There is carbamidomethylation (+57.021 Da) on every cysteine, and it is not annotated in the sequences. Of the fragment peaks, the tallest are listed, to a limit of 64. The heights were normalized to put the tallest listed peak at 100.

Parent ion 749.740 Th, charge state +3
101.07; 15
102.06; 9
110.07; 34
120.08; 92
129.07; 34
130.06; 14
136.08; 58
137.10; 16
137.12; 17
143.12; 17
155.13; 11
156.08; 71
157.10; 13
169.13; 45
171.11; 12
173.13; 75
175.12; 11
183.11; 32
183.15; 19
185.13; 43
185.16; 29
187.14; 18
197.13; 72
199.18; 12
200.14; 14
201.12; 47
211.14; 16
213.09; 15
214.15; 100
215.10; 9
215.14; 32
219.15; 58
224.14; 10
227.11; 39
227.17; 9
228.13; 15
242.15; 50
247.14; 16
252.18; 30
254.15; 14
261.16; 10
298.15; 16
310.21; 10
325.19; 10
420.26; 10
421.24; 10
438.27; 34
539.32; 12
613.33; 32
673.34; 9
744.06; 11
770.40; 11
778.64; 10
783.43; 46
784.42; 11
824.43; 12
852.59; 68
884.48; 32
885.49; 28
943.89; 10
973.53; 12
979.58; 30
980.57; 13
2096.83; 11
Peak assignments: 156.08 y1 +H | 227.11 y2 +A | 298.15 y3 +A | 613.33 y6 +TTI | 783.43 y8 +GL | 884.48 y9 +T | 242.15 b2 +QI | 438.27 b4 +PV | 224.14 b2-H2O | 420.26 b4-H2O | 421.24 b4-NH3 | 101.07 a1 | 214.15 a2 | 744.06 prec-NH3^3 | 310.21 internal IPV | 539.32 internal PVLQT | 110.07 imm H
Candidate: QIPVLQTNN(deam)GPSLTGLTTIAAH, probability 60%; else QIPVLQTN(deam)NGPSLTGLTTIAAH, probability 10%; else QIPVLQ(deam)TNNGPSLTGLTTIAAH, probability 10%; else QIPVLQTNNGPSLTGLTTIAAH isolated at M+1, probability 10%
From protein: Eukaryotic translation elongation factor 1 epsilon-1 (EEF1E1, O43324)

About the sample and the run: Sample species: Homo sapiens. The sample: material: formalin-fixed paraffin-embedded tumor tissue; clinical group: diffuse large B-cell lymphoma; mixed: patient tumor and super-SILAC cell line standard; extract: tryptic peptides, strong anion exchange fractionation. The peptide ions were fragmented by HCD.